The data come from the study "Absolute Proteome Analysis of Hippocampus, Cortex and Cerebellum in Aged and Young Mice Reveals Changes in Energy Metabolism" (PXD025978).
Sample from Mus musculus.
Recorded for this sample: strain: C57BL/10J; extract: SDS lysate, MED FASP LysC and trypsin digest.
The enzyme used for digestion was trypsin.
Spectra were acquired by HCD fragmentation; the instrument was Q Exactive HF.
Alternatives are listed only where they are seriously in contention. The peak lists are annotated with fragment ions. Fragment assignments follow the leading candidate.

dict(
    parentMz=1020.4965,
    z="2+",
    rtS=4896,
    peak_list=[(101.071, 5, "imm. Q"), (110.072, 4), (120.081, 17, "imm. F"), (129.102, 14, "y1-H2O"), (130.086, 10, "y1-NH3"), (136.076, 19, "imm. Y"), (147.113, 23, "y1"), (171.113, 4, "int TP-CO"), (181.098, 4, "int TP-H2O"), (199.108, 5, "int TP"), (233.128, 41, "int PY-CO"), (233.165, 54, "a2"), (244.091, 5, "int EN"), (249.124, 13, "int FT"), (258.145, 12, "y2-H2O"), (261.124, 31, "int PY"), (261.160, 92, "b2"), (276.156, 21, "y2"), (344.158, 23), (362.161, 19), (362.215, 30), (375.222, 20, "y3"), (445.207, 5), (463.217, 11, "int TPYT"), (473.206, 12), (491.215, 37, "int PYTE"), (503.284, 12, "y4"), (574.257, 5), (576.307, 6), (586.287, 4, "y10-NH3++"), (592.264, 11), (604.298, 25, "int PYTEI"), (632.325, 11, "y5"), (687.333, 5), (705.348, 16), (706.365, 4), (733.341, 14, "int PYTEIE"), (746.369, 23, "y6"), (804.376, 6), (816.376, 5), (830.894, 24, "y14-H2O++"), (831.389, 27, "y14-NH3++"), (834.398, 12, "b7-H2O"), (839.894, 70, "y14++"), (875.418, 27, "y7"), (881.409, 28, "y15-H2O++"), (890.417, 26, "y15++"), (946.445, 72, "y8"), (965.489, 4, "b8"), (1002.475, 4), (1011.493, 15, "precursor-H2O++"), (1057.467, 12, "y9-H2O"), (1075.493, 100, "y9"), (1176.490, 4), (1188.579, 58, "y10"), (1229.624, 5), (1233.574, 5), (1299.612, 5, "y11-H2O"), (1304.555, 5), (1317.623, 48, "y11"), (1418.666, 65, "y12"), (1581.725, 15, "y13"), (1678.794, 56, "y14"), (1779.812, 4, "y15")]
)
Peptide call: LFTPYTEIEAENEQVEK 99%
PTMs: none
Formula: C91H138N20O33
Error: +2.4 ppm
Bond coverage: 15 of 16
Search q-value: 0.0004
Source protein: Rab proteins geranylgeranyltransferase component A 1 (Chm, Q9QXG2)
Position in protein: 539-555
Taxon: Mus musculus
Neutral mass: 2038.978 Da
Residues the ladder does not order: L1-F2